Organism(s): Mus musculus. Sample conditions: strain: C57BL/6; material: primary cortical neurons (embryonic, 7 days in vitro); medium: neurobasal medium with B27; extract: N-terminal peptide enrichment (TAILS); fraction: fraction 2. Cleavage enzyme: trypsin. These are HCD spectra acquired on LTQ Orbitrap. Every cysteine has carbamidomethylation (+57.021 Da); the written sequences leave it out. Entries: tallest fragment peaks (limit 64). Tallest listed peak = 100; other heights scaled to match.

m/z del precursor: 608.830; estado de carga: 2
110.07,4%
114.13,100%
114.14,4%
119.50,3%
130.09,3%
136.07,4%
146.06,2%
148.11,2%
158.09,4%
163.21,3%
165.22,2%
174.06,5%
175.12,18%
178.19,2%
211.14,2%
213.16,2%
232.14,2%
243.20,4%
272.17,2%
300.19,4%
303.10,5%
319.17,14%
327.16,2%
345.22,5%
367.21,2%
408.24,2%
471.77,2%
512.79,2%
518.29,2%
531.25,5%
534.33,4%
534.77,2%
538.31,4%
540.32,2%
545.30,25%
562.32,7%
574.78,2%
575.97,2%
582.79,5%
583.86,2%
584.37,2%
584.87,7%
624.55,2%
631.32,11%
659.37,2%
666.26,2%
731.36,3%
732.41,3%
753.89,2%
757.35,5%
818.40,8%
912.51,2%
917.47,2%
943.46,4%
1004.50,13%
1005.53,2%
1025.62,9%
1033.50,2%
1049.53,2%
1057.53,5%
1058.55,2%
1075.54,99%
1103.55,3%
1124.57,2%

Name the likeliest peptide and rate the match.
[Dimethyl]-LASVSADAEVAR
How sure: good, 90%

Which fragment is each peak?
175.12 = y1; 345.22 = y3; 545.30 = y5; 731.36 = y7; 818.40 = y8; 917.47 = y9; 1004.50 = y10; 1075.54 = y11; 213.16 = b2; 300.19 = b3; 158.09 = y1-NH3; 1057.53 = y11-H2O; 114.13 = a1

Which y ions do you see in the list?
y1, y3, y5, y7, y8, y9, y10 and y11.

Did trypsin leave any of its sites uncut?
Missed cleavages: none.

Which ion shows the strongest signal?
The signal at m/z 114.13 corresponds to a1, namely the first residue (L), charge 1+, minus CO.